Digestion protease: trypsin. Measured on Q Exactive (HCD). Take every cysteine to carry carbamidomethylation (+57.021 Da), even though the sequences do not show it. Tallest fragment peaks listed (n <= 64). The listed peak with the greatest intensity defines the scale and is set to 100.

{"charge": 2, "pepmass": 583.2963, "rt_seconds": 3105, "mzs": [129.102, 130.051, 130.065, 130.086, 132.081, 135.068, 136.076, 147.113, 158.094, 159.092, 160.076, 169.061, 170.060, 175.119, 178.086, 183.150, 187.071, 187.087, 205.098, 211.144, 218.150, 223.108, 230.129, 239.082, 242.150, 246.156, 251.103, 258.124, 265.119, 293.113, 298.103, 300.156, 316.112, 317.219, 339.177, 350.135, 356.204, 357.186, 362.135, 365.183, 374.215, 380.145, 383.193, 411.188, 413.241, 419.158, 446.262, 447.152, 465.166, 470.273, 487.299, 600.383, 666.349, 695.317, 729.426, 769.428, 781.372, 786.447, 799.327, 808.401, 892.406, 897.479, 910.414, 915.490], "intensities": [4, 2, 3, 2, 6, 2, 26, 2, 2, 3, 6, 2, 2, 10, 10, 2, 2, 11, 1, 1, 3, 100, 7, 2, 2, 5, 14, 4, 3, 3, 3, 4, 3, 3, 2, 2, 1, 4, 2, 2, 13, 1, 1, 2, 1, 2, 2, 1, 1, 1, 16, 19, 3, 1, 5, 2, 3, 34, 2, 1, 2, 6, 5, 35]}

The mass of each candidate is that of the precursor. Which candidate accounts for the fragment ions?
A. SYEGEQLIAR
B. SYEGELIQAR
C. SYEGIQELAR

SYEGELIQAR, labeled B.

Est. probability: 0.99
Assigned peaks:
- immonium Y, 136.076
- y_1-NH3, 158.094
- int. EG-H2O, 169.061
- y_1, 175.119
- int. EG, 187.071
- a_2, 223.108
- int. IQ, 242.150
- y_2, 246.156
- b_2, 251.103
- int. YE-CO, 265.119
- int. YE, 293.113
- int. EGE-H2O, 298.103
- int. GEL, 300.156
- int. EGE, 316.112
- int. YEG, 350.135
- y_3-H2O, 356.204
- y_3-NH3, 357.186
- b_3-H2O, 362.135
- y_3, 374.215
- b_3, 380.145
- int. GELI, 413.241
- b_4-H2O, 419.158
- y_4-NH3, 470.273
- y_4, 487.299
- y_5, 600.383
- y_6, 729.426
- y_7-NH3, 769.428
- y_7, 786.447
- y_8-H2O, 897.479
- y_8, 915.490
Apparently also in the isolation window: AWEDGYEVAK (2+, m/z 584.27): y_1 147.113, y_2 218.150, b_2 258.124, y_3 317.219, y_4 446.262, y_6 666.349, y_7 781.372, y_8 910.414